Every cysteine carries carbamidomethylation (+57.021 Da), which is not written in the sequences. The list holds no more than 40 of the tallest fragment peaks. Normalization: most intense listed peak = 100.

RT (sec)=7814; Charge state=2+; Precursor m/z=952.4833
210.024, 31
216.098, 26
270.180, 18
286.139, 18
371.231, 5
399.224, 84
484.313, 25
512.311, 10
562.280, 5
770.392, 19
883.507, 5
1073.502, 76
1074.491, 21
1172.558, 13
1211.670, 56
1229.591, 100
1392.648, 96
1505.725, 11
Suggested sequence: LGVEIYGVSTDTHFTHK 0.90
PTMs: none
Elemental formula: C86H130N22O27
Calculated monoisotopic mass: 1902.9476 Da
Mass error: +2.3 ppm
Matched intensity: 76%
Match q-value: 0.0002
Protein: Alkyl hydroperoxide reductase C (ahpC, Q88K52)
Protein positions: 64-80
Protein's organism: Pseudomonas putida
Neutral mass: 1902.952 Da
Residues whose order the peaks leave open: L1-V3, S9-D11, T12-K17
Assignments: b_3 270.180; int(GVE) 286.139; b_4 399.224; a_5 484.313; b_5 512.311; y_6 770.392; y_9 1073.502; y_10 1172.558; y_11 1229.591; y_12 1392.648; y_13 1505.725

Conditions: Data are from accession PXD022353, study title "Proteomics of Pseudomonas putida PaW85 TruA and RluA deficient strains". Species of origin: Pseudomonas putida KT2440. Sample conditions: strain: PaW85 (KT2440 isogenic); material: whole cells; genotype: wild type; medium: M9 glucose + casamino acids; time: mid-log phase. Digestion enzyme: trypsin. The instrument used was LTQ Orbitrap XL.